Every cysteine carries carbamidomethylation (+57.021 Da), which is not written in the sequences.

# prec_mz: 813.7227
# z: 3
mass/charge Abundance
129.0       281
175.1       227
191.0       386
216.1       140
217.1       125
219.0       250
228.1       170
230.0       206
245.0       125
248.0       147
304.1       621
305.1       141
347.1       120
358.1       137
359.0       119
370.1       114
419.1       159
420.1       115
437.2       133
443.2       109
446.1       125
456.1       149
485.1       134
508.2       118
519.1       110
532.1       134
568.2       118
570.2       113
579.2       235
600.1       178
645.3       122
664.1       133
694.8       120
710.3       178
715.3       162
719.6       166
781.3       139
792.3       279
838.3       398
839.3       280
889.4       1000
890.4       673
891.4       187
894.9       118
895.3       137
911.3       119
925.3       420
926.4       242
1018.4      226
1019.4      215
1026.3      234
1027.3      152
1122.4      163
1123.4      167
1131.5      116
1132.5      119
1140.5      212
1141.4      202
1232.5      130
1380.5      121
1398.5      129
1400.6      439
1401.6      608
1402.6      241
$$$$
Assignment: TQEQLNNTIGSLNTSGAMAAFDR, probability 99%
Modifications: none
Mass error: -1.4 ppm
Bonds covered: 12 of 22
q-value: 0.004
Source protein: Phage shock protein A, PspA (Tery_4082, Q10XD3)
Precursor neutral mass: 2438.146 Da
Peak identities:
175.1	y1
437.2	y3
219.0	y3++
508.2	y4
579.2	y5
710.3	y6
781.3	y7
838.3	y8
925.3	y9
1026.3	y10
1140.5	y11
230.0	b2
600.1	b5
419.1	y3-H2O
1123.4	y11-NH3
1380.5	y14-NH3
792.3	b15-H2O++
911.3	b8-H2O or y18-H2O++
926.4	y9 M+1
1027.3	y10 M+1

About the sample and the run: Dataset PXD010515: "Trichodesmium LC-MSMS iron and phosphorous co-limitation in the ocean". The sample derives from Trichodesmium erythraeum IMS101. For digestion, trypsin was used. What were the spectra measured on? Orbitrap Fusion. Fragment masses are of low resolution, good to about 0.5 m/z.